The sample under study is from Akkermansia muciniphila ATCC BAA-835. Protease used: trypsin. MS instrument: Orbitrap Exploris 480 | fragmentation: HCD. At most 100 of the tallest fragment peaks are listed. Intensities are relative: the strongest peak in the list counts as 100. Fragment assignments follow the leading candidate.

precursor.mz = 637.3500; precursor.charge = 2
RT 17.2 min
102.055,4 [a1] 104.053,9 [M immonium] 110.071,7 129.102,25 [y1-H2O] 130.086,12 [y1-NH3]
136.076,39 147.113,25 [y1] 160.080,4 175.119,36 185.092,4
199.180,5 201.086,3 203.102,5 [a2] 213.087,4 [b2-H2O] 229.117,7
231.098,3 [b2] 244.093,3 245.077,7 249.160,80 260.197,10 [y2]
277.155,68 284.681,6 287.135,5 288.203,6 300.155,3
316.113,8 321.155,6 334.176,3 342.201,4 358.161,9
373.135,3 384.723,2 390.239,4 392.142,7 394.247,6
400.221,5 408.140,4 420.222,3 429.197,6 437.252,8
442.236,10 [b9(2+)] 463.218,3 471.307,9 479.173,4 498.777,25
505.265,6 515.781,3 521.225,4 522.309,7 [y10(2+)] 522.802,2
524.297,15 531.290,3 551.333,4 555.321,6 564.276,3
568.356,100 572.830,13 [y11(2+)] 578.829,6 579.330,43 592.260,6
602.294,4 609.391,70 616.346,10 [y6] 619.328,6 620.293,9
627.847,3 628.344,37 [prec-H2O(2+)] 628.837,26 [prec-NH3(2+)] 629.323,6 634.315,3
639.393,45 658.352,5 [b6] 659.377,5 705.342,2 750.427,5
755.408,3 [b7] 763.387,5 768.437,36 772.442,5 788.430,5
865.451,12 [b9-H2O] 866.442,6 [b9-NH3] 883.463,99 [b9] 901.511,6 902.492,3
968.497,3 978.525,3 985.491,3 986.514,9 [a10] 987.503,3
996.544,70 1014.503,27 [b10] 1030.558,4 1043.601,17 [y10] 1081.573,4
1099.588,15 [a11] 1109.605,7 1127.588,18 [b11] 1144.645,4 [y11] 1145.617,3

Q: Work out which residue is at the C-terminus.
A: That is lysine (K).

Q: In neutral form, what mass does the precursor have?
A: With 1.00728 as the proton mass, (m/z − 1.00728) × 2 = 1272.685 Da.

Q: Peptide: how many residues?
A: It has 12 residues.

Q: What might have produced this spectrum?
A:
#1 ETGTIRPGAMLK (95%)
Apparently also in the isolation window: YLIDEAPPAKR (2+), giving y1 175.119, b2 277.155, b3 390.239, y4 471.307, b4 505.265, y5 568.356, y6 639.393, b6 705.342, y7 768.437, y9 996.544